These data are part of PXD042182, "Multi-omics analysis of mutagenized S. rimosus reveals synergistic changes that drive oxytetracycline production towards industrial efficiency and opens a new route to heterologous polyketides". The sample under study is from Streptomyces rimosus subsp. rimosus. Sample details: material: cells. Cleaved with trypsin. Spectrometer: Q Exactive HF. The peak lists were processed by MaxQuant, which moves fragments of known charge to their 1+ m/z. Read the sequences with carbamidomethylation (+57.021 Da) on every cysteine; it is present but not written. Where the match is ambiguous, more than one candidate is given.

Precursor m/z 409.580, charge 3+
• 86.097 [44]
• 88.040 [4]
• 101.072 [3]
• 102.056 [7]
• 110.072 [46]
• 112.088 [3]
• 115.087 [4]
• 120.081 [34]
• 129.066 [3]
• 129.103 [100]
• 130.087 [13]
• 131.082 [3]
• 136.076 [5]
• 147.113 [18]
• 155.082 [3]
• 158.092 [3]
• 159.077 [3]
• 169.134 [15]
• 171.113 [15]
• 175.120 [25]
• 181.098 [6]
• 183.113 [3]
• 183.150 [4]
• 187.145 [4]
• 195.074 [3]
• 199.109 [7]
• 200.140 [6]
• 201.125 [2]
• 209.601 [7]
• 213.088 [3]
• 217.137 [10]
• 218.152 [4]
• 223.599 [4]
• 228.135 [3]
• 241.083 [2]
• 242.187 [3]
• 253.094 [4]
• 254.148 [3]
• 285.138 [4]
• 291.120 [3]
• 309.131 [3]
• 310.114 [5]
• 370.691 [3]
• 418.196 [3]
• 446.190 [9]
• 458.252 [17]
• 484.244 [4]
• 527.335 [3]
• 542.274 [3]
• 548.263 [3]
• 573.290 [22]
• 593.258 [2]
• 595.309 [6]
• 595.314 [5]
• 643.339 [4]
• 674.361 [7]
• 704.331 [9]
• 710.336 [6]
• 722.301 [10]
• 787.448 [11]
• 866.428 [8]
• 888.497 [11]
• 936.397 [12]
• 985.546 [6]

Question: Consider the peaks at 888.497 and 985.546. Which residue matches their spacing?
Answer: Between the peaks lies a gap of 97.049, matching proline (P), for which the residue mass is 97.053.

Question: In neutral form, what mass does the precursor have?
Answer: In daltons, 1225.718, from (m/z − 1.00728) × 3.

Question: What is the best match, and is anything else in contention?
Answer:
1. LKPTLGSHFVK - high, 99%

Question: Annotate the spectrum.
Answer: [(129.103, "y1-H2O"), (110.072, "Imm-H"), (86.097, "Imm-L/I"), (120.081, "Imm-F"), (147.113, "y1"), (130.087, "y1-NH3"), (888.497, "y8"), (787.448, "y7"), (674.361, "y6"), (985.546, "y9"), (242.187, "b2")]

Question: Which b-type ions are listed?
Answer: b2.

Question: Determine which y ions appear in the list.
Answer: y1, y6, y7, y8 and y9.

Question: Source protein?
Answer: Lipoprotein (SRIMR7_24840, A0ABY3Z5Y1), residues 105 to 115.

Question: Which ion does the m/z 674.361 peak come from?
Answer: The ion observed at m/z 674.361 is y6. It represents the last 6 residues (GSHFVK), charge 1+.